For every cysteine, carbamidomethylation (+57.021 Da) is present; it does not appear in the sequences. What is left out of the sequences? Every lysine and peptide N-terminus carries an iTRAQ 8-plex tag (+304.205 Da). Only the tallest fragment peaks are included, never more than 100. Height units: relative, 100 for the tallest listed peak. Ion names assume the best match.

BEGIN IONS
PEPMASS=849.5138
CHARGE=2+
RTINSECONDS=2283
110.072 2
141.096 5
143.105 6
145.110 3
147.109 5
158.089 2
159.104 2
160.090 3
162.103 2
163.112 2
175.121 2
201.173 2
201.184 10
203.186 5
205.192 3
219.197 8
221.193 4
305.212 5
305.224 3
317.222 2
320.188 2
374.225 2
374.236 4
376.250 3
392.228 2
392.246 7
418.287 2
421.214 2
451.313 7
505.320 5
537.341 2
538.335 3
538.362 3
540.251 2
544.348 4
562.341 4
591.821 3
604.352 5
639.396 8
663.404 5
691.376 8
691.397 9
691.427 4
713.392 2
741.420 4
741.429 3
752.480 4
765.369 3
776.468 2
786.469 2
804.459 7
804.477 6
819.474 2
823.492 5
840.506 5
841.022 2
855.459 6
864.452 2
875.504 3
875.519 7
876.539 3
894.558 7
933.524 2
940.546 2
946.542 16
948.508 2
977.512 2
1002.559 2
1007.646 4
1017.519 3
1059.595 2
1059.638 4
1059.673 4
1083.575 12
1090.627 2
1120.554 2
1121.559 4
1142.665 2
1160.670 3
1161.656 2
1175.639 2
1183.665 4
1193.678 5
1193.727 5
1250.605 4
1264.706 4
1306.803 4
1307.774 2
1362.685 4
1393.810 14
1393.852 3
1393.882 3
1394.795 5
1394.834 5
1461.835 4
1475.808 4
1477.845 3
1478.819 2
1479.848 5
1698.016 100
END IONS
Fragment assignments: y1 451.313; y3 639.396; y4 752.480; y6 894.558; y7 1007.646; y9 1193.727; y10 1306.803; b1 392.246; b2 505.320; b3 562.341; b4 691.397; b5 804.477; b6 875.519; b7 946.542; b8 1059.638; b9 1160.670; y6-H2O 876.539; b3-H2O 544.348; b5-H2O 786.469; b9-H2O 1142.665; prec-H2O 2+ 840.506; prec 1698.016; tag ion 305.212
Peptide call: SLGEIAALTSK 0.99
Mods: only the fixed ones
Molecular formula: C61[13C]14H132N18[15N]2O23
Intensity explained: 45%
Cleavages seen: 10 of 10
Organism: Mus musculus
Precursor neutral mass: 1697.013 Da
Stretches of unproven order: none

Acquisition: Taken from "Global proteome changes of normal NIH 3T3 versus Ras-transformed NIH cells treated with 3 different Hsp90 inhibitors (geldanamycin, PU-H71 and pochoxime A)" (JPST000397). organism=Mus musculus. Recorded for this sample: material: cultured fibroblast cells; time: 24 h treatment; medium: DMEM with 10% fetal bovine serum; mixed in run: normal NIH-3T3 and Ras-transformed NIH-3T3 cells treated with vehicle (DMSO), geldanamycin, PU-H71 or pochoxime A. The proteins were cleaved with trypsin. Which instrument? TripleTOF 5600.